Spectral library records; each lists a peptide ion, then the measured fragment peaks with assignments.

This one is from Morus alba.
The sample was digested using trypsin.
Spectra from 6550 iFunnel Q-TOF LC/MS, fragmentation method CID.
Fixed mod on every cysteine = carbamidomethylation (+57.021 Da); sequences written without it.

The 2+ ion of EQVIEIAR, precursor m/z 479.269
60.043 10
70.063 8
72.080 10 imm(V)
75.063 6
84.046 9
85.011 12
86.097 12 imm(L/I)
87.052 5
88.096 13
120.079 14
125.073 5
127.087 6
129.070 5
129.101 21
130.083 16
140.063 5
145.114 6
147.111 12
165.099 6
173.128 100
174.128 8
184.116 5
185.164 9
186.122 6
191.121 5
195.079 11
201.122 46
204.129 5
212.100 25
213.161 9
217.138 9
223.073 9
229.129 5 y2-NH3
240.100 19 b2-H2O
241.077 8 b2-NH3
246.155 13 y2
252.107 12
258.107 42 b2
269.051 12
275.170 6
285.198 7
301.181 7 y5^2
310.169 7
333.151 12
339.163 12 b3-H2O
359.233 24 y3
360.966 5
366.171 5
367.344 8
373.707 9
386.979 8
399.281 6
408.202 16
413.176 7
414.950 16
420.185 7
424.245 12
427.726 8
434.368 9
434.812 7
435.234 10
437.099 11
437.711 12
439.214 7
452.238 15
453.224 11
457.287 12
457.634 9
457.750 15
461.767 5
463.882 7
465.144 9
470.291 8
470.737 15
472.582 6
472.899 8
488.285 24 y4
489.276 5
490.278 8
496.227 6
522.865 6
583.769 8
586.292 10
587.267 8
601.365 16 y5
626.378 21
632.307 5
633.304 6
649.327 5
653.040 5
655.389 5
674.407 6
700.430 21 y6
710.285 7
740.352 13
740.431 5
757.382 27
758.446 12
800.411 5
824.236 8
Posterior probability: 90%

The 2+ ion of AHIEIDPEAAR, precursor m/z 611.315
85.027 40
89.108 11
95.058 8
110.070 25 imm(H)
110.628 8
133.095 24
136.087 10
138.064 10
145.502 5
147.111 12
161.024 6
165.086 17
172.110 8
181.108 33 a2
192.078 47
195.072 22
195.609 5
199.173 15
209.102 100 b2
209.266 12
223.153 12
224.159 7
226.113 32
226.947 11
265.960 52
283.062 6
292.124 7
297.123 14
317.192 24 y3
322.156 36
322.186 78 b3
351.142 13
352.007 16
356.650 19
384.899 12
416.219 16
416.767 5
417.952 5
428.236 8
430.226 12
435.718 11
439.262 13
451.162 10
451.231 11 b4
473.742 19
486.755 7
494.200 5
497.129 5
510.696 7
514.189 33
515.363 10
521.269 20
525.264 5
525.736 25
526.335 7
539.515 27
543.287 82 y5
544.103 7
544.274 7
544.718 8
545.343 6
550.884 21
561.765 14
564.908 7
565.008 8
575.778 42
580.483 5
581.296 19
582.312 24
582.764 6
596.769 6
600.282 5
600.821 5
603.216 21
603.586 6
609.232 9
613.793 6
620.226 6
623.258 5
658.326 17 y6
671.356 8
679.351 11 b6
680.315 7
695.398 6
755.067 20
759.388 24
771.407 15 y7
787.354 6
817.438 5
900.433 31 y8
900.786 6
960.461 10
996.484 6 y9-NH3
997.500 8
1008.462 9
1013.523 43 y9
1013.689 8
1014.269 12
1107.436 16
1120.105 9
Posterior probability: 99%

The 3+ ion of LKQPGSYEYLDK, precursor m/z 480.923
60.044 14 imm(S)
70.065 23 imm(P)
72.079 10
84.044 15 imm(E-H2O)
84.079 13
86.096 70 imm(L/I)
90.042 18
101.071 20 imm(Q)
101.105 9
116.978 11
126.052 7
129.101 100
136.075 52 imm(Y)
143.116 10
145.060 14
147.063 20
147.112 46 y1
157.093 8
157.133 12
159.071 13
200.137 13
209.573 14
213.087 8
220.150 13
224.101 9
225.639 24 b4-NH3^2
230.146 13
239.141 7
242.187 14 b2
246.147 8
262.131 16
265.118 10
273.119 35
278.161 10
285.154 12
287.977 7
299.004 18
300.493 10
306.684 10
310.137 9
329.175 13
365.700 11
370.249 7 b3
374.212 10
379.710 14
395.218 16
396.255 10
401.123 14
413.166 22
415.268 11
415.699 19 y6^2
427.258 10
445.795 37
452.236 25 b8^2
454.165 17
454.646 8
456.591 24
458.639 8
470.834 14
471.268 11
471.692 7
472.200 11
472.283 17
474.323 12
474.913 44 p-H2O^3
475.164 20
475.230 11
475.577 16
484.291 12
493.282 8
500.279 13
524.317 8 b5
527.745 8 y9-NH3^2
536.249 18 y9^2
538.288 31 y4
540.797 10
564.768 12
577.300 23
591.267 12 y10-H2O^2
591.776 22 y10-NH3^2
593.335 7 b6-H2O
600.279 7 y10^2
613.330 10
645.245 11
649.301 7
658.371 10
662.324 7
664.320 19 y11^2
664.831 28
667.334 28 y5
669.334 8
683.880 7
685.405 9
702.422 15
770.422 15
772.372 8
774.416 11 b7
790.295 7
803.466 11
830.401 14 y6
Posterior probability: 90%